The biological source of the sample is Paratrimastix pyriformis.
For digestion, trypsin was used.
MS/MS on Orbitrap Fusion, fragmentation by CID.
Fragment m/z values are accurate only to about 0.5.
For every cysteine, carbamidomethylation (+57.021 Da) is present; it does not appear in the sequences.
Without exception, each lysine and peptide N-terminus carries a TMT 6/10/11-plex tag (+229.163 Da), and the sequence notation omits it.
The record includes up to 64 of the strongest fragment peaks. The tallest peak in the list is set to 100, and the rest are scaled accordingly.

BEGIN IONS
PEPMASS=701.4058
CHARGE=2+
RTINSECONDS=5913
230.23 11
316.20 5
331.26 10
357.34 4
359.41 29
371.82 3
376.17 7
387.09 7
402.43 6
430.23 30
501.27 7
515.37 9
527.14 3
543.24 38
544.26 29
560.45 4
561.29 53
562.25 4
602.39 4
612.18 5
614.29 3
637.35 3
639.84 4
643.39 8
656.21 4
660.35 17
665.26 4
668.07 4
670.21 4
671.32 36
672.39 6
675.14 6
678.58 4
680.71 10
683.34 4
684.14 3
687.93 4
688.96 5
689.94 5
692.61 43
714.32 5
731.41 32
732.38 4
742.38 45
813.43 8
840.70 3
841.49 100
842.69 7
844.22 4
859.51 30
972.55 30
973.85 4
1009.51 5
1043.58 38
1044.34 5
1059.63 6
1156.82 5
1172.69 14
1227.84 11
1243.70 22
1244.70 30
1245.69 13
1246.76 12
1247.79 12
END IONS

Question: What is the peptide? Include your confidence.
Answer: EALQAVPAFAR
Match probability: 99%

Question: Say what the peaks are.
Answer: 561.29: y5, 660.35: y6, 731.41: y7, 859.51: y8, 972.55: y9, 1043.58: y10, 430.23: b2, 543.24: b3, 671.32: b4, 742.38: b5, 841.49: b6, 1009.51: b8, 1227.84: b10, 376.17: y3-NH3, 331.26: a1, 515.37: a3, 643.39: a4, 692.61: parent-H2O^2+, 562.25: y5 13C, 672.39: b4 13C, 732.38: y7 13C

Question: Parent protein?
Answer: Nuclear pore complex protein (PAPYR_4394, A0ABQ8UPK1), residues 2050 to 2060.

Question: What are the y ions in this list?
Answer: y5, y6, y7, y8, y9 and y10.

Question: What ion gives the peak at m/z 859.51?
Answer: m/z 859.51 is identified as y8, representing the last 8 residues (QAVPAFAR), charge 1+.

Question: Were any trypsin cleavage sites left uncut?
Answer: No site was missed.